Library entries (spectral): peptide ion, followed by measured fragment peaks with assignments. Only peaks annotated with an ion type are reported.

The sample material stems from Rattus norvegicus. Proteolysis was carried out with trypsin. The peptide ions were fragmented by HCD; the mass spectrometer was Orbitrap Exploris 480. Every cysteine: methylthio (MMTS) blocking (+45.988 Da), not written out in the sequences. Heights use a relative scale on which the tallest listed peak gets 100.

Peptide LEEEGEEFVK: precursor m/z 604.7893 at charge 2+
peak 120.081 6 immonium F
peak 129.102 8 y1-H2O
peak 130.086 8 y1-NH3
peak 147.113 22 y1
peak 187.071 7 internal EG
peak 215.139 95 a2
peak 231.098 5 internal EE-CO
peak 241.082 12 internal EE-H2O
peak 243.134 72 b2
peak 246.181 12 y2
peak 259.092 9 internal EE
peak 298.104 4 internal EEG-H2O
peak 316.113 7 internal EEG
peak 372.175 8 b3
peak 393.249 14 y3
peak 522.293 13 y4
peak 651.337 3 y5
peak 708.355 41 y6
peak 819.390 10 y7-H2O
peak 820.365 6 y7-NH3
peak 837.398 32 y7
peak 948.431 21 y8-H2O
peak 966.441 100 y8
peak 1077.471 12 y9-H2O
peak 1095.484 33 y9
Conf.: near certain, 99%

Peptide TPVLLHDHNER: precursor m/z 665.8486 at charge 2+
peak 110.071 4 immonium H
peak 169.134 7 internal PV-CO
peak 171.113 16 a2
peak 175.119 14 y1
peak 197.128 11 internal PV
peak 199.108 21 b2
peak 213.160 2 internal VL
peak 253.093 2 internal HD
peak 280.165 12 b3-H2O
peak 298.176 43 b3
peak 304.161 2 y2
peak 310.212 11 internal PVL
peak 364.236 2 internal LLH
peak 383.266 9 a4
peak 393.247 5 b4-H2O
peak 404.178 15 y6²⁺
peak 411.259 39 b4
peak 418.204 5 y3
peak 423.296 3 internal PVLL
peak 460.719 15 y7²⁺
peak 496.346 6 a5
peak 506.336 7 b5-H2O
peak 517.262 27 y8²⁺
peak 524.341 12 b5
peak 538.236 2 y4-NH3
peak 555.262 45 y4
peak 560.356 1 internal PVLLH
peak 566.794 15 y9²⁺
peak 606.312 2 y10-H2O²⁺
peak 606.805 3 y10-NH3²⁺
peak 615.322 52 y10²⁺
peak 633.407 3 a6
peak 643.393 2 b6-H2O
peak 656.841 30 prec-H2O²⁺
peak 661.404 5 b6
peak 670.287 33 y5
peak 776.431 12 b7
peak 789.331 2 y6-H2O
peak 790.323 4 y6-NH3
peak 807.348 100 y6
peak 903.406 3 y7-NH3
peak 920.432 64 y7
peak 1033.516 40 y8
peak 1132.581 21 y9
peak 1156.568 4 b10
Conf.: near certain, 99%

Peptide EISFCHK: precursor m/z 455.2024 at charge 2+
peak 110.071 42 immonium H
peak 120.081 48 immonium F
peak 129.102 17 y1-H2O
peak 130.087 14 y1-NH3
peak 147.113 24 y1
peak 173.128 30 internal IS-CO
peak 201.124 10 internal IS
peak 215.139 92 a2
peak 225.122 12 b2-H2O
peak 243.134 6 b2
peak 266.161 12 y2-H2O
peak 284.172 28 y2
peak 287.063 16 internal CH
peak 290.622 5 y4²⁺
peak 334.138 27 y5²⁺
peak 415.159 5 y3-H2O
peak 433.168 34 y3
peak 446.192 25 prec-H2O²⁺
peak 521.162 13 internal SFCH
peak 580.235 26 y4
peak 649.259 9 y5-H2O
peak 667.269 100 y5
Conf.: near certain, 99%

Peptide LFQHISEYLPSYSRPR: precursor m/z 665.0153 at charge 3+
peak 110.071 18 immonium H
peak 120.081 63 immonium F
peak 136.076 18 immonium Y
peak 233.165 26 a2
peak 251.151 7 internal HI
peak 261.159 10 b2
peak 419.707 23 b7-NH3²⁺
peak 423.217 7 y7-NH3²⁺
peak 431.729 27 y7²⁺
peak 498.285 9 a4
peak 526.275 14 b4
peak 535.610 28 y13³⁺
peak 569.804 11 y9²⁺
peak 578.298 8 y14³⁺
peak 627.321 16 y15³⁺
peak 627.654 25 y15³⁺ iso1
peak 634.323 9 y10²⁺
peak 639.362 10 b5
peak 659.339 10 prec-NH3³⁺
peak 677.841 100 y11²⁺
peak 734.383 66 y12²⁺
peak 802.911 76 y13²⁺
peak 838.404 46 b7-NH3
peak 845.427 12 y7-NH3
peak 855.439 6 b7
peak 858.430 15 y14-NH3²⁺
peak 862.453 22 y7
peak 866.941 36 y14²⁺
peak 940.478 6 y15²⁺
peak 1018.506 9 b8
Conf.: near certain, 99%

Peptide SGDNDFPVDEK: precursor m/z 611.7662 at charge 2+
peak 117.066 9 a2
peak 120.081 10 immonium F
peak 129.102 20 y1-H2O
peak 130.086 13 y1-NH3
peak 145.061 23 b2
peak 147.113 35 y1
peak 258.145 22 y2-H2O
peak 260.087 14 b3
peak 276.156 22 y2
peak 312.157 9 internal PVD
peak 357.102 8 b4-NH3
peak 391.182 25 y3
peak 441.198 10 internal PVDE
peak 472.133 15 b5-NH3
peak 489.157 12 b5
peak 490.252 9 y4
peak 587.304 100 y5
peak 734.371 38 y6
peak 849.401 22 y7
peak 963.445 14 y8
Conf.: near certain, 99%

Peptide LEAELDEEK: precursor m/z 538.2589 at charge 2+
peak 129.102 78 y1-H2O
peak 130.086 29 y1-NH3
peak 147.113 100 y1
peak 215.139 33 a2
peak 243.133 21 b2
peak 633.307 8 y5
peak 762.352 6 y6
peak 833.390 45 y7
peak 962.430 12 y8
Conf.: very likely, 90%